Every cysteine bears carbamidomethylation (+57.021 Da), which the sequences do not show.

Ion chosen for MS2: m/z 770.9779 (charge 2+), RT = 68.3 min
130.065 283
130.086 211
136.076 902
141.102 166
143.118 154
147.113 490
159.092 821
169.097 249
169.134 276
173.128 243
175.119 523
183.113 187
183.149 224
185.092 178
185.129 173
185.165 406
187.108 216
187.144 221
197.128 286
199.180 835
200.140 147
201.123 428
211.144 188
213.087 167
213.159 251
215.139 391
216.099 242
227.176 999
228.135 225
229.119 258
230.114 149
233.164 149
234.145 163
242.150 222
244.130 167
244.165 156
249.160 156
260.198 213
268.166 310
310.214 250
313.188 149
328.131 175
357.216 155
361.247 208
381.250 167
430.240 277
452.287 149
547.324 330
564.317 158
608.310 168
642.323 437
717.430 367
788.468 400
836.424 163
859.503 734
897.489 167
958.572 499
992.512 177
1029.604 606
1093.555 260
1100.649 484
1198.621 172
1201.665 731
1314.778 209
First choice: LLLTAAVAAGLWTIK
How sure: very strong
Elemental formula: C74H125N17O18
Annotated peaks: y_1-NH3 at 130.086 | y_1 at 147.113 | imm(W) at 159.092 | a_2 at 199.180 | b_2 at 227.176 | internal AAV at 242.150 | internal TAA at 244.130 | y_2 at 260.198 | internal AAVA at 313.188 | internal LTAA at 357.216 | y_3 at 361.247 | y_4 at 547.324 | y_6 at 717.430 | y_7 at 788.468 | y_8 at 859.503 | y_9 at 958.572 | y_10 at 1029.604 | y_11 at 1100.649 | y_13 at 1314.778

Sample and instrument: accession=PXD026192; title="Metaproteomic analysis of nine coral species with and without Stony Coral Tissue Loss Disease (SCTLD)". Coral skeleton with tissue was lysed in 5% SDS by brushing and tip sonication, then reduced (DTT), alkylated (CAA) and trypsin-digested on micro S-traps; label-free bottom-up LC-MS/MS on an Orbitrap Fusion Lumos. Sample details: organism: Meandrina meandrites; material: coral nubbin (tissue with skeleton). Peptides were produced with trypsin as the protease. Instrument for these spectra: Orbitrap Fusion Lumos.